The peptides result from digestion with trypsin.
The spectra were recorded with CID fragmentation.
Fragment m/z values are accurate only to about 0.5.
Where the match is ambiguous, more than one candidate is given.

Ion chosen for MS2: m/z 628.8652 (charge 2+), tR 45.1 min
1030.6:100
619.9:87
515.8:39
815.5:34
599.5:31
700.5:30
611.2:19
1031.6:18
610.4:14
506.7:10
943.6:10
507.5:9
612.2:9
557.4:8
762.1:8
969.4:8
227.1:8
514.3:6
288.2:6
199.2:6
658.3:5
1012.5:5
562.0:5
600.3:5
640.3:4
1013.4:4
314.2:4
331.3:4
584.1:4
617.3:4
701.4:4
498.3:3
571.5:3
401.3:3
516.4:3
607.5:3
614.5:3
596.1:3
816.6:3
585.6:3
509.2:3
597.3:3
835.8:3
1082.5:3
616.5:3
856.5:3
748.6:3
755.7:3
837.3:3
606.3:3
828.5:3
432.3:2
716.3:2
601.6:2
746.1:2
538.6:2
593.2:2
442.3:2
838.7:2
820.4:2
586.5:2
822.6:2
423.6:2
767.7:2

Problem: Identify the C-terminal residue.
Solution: Arginine, symbol R.

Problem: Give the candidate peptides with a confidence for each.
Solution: LIQSESLTPLR 90%

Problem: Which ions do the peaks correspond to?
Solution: 288.2 -> y2 +LR; 599.5 -> y5 +LTP; 815.5 -> y7 +ES; 1030.6 -> y9 +QS; 515.8 -> y9(2+); 227.1 -> b2 +LI; 442.3 -> b4 +QS; 571.5 -> b5 +E; 658.3 -> b6 +S; 969.4 -> b9 +LTP; 1012.5 -> y9-18; 506.7 -> y9-18(2+); 640.3 -> b6-18; 199.2 -> a2; 619.9 -> p-18(2+); 600.3 -> y5 M+1; 816.6 -> y7 M+1; 1031.6 -> y9 M+1

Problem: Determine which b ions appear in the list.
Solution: b2, b4, b5, b6 and b9.

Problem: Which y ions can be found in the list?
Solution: y2, y5, y7 and y9.

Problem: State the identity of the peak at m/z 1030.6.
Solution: Peak at m/z 1030.6, assigned y9: the last 9 residues (QSESLTPLR), charge 1+.

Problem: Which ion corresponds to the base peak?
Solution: The signal at m/z 1030.6 is annotated y9: the last 9 residues (QSESLTPLR), charge 1+.